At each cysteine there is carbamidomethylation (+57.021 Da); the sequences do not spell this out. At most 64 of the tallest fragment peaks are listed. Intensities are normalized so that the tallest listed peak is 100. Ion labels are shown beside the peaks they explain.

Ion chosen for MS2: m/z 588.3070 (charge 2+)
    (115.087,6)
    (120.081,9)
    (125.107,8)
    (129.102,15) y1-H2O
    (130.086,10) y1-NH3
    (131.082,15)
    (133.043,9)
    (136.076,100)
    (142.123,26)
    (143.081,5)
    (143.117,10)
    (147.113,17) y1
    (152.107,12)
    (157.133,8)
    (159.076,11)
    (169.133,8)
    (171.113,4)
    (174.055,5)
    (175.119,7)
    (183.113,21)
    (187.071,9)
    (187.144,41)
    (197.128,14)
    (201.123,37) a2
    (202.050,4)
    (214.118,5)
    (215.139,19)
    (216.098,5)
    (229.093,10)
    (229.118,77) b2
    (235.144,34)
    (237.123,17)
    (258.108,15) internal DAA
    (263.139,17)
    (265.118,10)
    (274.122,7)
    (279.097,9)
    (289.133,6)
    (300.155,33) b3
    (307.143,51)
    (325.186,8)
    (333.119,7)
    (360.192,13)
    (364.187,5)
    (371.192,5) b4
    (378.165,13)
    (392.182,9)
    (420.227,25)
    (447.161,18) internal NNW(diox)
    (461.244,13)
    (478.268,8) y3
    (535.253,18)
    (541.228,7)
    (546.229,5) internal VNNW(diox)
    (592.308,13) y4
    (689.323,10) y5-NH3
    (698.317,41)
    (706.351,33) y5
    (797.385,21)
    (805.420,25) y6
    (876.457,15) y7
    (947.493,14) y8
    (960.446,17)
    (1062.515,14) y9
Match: LDAAVNNW(diox)LK 85%
PTMs: dioxidation on W8; Molecular formula: C52H82N14O17; Monoisotopic mass: 1174.5982 Da; Mass error: +1.0 ppm; Bond coverage: 8 of 9; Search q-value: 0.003; Measured neutral mass: 1174.599 Da

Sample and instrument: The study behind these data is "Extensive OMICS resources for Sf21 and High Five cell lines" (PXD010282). The study's record names Spodoptera frugiperda and Trichoplusia ni. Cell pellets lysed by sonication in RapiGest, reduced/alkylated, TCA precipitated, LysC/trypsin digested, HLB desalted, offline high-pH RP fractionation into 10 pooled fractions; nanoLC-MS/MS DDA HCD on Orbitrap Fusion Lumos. Conditions of this sample: strain: Sf21; material: cells; extract: tryptic peptides, high pH reversed-phase prefractionated; method: MaxQuant Andromeda peak list, HCD FTMS. Digested with trypsin. Multiply charged fragments may be listed at their singly charged m/z, since the data were charge-deconvoluted.